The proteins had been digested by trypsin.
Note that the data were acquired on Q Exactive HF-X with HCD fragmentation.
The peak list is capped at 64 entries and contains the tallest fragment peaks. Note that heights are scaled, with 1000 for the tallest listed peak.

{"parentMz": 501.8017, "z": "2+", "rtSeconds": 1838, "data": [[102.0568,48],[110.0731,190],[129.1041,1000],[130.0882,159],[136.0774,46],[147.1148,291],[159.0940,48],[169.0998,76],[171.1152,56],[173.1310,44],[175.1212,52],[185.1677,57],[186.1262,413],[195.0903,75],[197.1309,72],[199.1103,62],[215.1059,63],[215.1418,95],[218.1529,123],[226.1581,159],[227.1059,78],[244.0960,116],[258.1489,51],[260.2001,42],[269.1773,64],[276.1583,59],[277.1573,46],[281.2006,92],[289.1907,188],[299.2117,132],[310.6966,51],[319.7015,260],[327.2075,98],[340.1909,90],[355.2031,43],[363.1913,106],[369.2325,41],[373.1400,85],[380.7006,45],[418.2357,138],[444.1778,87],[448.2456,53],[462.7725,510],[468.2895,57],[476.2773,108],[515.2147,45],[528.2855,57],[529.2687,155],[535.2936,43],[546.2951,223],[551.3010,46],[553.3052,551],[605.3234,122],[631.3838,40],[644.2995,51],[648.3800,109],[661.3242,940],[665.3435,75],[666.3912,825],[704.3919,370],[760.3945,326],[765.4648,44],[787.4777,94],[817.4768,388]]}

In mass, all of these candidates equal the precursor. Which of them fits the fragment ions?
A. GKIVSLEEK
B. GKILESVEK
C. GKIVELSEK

C, that is, GKIVELSEK. b and y ions that find a matching peak: 7 for A, 6 for B and 9 for C.

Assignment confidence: 99%
Peak annotations:
immonium E: 102.0568
y1-H2O+: 129.1041
y1-NH3+: 130.0882
y1+: 147.1148
b2-NH3+: 169.0998
b2+: 186.1262
y2-H2O+: 258.1489
y2+: 276.1583
b3-H2O+: 281.2006
b3+: 299.2117
y3+: 363.1913
y4+: 476.2773
y5+: 605.3234
y6+: 704.3919
y7+: 817.4768